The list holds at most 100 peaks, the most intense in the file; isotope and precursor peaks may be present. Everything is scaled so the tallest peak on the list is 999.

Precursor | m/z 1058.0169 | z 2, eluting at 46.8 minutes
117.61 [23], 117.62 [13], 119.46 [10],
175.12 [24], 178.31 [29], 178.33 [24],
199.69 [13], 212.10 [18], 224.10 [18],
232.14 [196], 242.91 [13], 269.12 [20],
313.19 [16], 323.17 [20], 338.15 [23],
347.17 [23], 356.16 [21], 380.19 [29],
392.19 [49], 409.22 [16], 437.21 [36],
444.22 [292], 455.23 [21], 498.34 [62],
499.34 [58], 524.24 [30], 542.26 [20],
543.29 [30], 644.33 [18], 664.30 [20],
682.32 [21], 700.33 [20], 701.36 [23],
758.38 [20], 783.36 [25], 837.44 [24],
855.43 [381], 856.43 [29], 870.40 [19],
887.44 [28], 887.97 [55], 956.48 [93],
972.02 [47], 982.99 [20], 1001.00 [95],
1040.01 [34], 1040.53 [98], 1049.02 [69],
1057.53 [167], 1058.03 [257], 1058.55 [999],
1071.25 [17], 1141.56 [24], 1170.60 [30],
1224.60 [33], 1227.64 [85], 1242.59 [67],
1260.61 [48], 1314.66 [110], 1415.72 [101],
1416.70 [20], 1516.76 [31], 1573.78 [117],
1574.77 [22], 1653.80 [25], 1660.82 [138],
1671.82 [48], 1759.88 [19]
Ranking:
- GGPGSVSGTTSGLTTPGGTVPN[Deamidated]GR (prob. 0.99)
PTMs: deamidation on N22; Chemical formula: C86H143N27O35; Calculated mass: 2114.0240 Da; Precursor error: -2.2 ppm; Explained intensity: 51%; Bond coverage: 21 of 23
Labelled peaks:
175.12: y1
212.10: b3
232.14: y2
269.12: b4
338.15: b5-H2O
347.17: y3
356.16: b5
437.21: b6-H2O
444.22: y4
455.23: b6
524.24: b7-H2O
542.26: b7
543.29: y5
644.33: y6
682.32: b9-H2O
700.33: b9
701.36: y7
758.38: y8
783.36: b10-H2O
855.43: y9
870.40: b11-H2O
956.48: y10
1001.00: y22(2+)
1049.02: parent-H2O(2+)
1141.56: b14-H2O
1170.60: y12
1227.64: y13
1242.59: b15-H2O
1260.61: b15
1314.66: y14
1415.72: y15
1516.76: y16
1573.78: y17
1653.80: b20-H2O
1660.82: y18
1671.82: b20
1759.88: y19

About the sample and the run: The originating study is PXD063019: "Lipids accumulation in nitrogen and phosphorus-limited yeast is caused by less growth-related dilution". The study covers Yarrowia lipolytica and Rhodotorula toruloides. Sample conditions: strain: IFO0880; material: cells; method: label-free data-dependent acquisition, Orbitrap Fusion Lumos. Protein digestion was performed with trypsin. Fragmentation was done with HCD.